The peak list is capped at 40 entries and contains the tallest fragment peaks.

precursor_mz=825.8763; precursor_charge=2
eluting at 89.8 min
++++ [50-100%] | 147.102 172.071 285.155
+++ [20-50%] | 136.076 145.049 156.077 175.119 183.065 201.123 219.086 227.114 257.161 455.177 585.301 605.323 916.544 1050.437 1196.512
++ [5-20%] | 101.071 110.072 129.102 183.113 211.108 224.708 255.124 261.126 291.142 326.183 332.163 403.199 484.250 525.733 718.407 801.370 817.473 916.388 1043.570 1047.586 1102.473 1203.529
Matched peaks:
m/z 156.077: y1 +H
m/z 227.114: y2 +A
m/z 326.183: y3 +V
m/z 484.250: y5 +GT
m/z 585.301: y6 +T
m/z 801.370: y8 +TD
m/z 916.388: y9 +D
m/z 1102.473: y10 +W
m/z 1203.529: y11 +T
m/z 172.071: b2 +GN
m/z 285.155: b3 +L
m/z 257.161: a3
m/z 183.113: int TV-H2O
m/z 201.123: int TV
m/z 110.072: imm. H
m/z 136.076: imm. Y
Matches: {"GNLYTWDTDTGTVAH": 0.99}
PTMs: none
Species: Chlamydomonas reinhardtii
Order taken from the database: G1-N2, T8-D9, G11-T12

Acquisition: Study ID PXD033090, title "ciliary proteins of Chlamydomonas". The origin of the sample is Chlamydomonas reinhardtii. Protease for the digest: trypsin. The instrument in this experiment was Q Exactive HF; ions were fragmented by HCD.